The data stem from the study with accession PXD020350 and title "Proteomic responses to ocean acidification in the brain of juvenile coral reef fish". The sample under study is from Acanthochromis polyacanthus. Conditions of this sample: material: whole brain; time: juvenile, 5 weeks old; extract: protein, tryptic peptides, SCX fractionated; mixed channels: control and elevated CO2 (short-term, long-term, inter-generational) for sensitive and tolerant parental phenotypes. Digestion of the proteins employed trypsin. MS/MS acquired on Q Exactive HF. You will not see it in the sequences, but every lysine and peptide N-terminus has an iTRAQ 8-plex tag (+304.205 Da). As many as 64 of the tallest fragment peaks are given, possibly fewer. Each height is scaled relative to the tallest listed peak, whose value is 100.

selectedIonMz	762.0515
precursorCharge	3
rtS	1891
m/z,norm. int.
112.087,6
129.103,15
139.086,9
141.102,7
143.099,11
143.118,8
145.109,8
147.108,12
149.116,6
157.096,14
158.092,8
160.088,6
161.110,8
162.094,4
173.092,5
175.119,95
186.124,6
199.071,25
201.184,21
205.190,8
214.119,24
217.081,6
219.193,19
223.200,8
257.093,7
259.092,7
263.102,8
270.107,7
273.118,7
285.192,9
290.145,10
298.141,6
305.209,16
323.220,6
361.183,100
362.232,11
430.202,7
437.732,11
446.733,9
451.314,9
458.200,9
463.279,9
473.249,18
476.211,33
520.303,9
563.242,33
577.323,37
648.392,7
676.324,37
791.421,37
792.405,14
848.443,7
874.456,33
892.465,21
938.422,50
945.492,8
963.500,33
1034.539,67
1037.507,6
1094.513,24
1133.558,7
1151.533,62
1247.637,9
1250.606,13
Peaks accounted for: 112.087 immonium R-NH3, 129.103 int(GV-CO), 157.096 int(GV), 158.092 y1-NH3, 173.092 int(TA), 175.119 y1, 199.071 int(DT-H2O), 214.119 int(GGV), 217.081 int(DT), 263.102 int(FD), 273.118 y2-NH3, 290.145 y2, 361.183 y3, 362.232 b1, 458.200 y4-H2O, 463.279 b2, 476.211 y4, 520.303 b3, 563.242 y5, 577.323 b4, 676.324 y6, 791.421 b6, 874.456 b7-H2O, 892.465 b7, 938.422 y8, 945.492 b8-H2O, 963.500 b8, 1034.539 b9, 1094.513 y10, 1151.533 y11, 1247.637 b12, 1250.606 y12
Best candidate: GTGGVDTAAVGGVFDISN(deam)ADR, probability 99%
Precursor error: +1.8 ppm
Cleavages seen: 18 of 20
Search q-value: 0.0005
Precursor neutral mass: 2283.133 Da
Order not shown by the fragments: V5-D6, F14-D15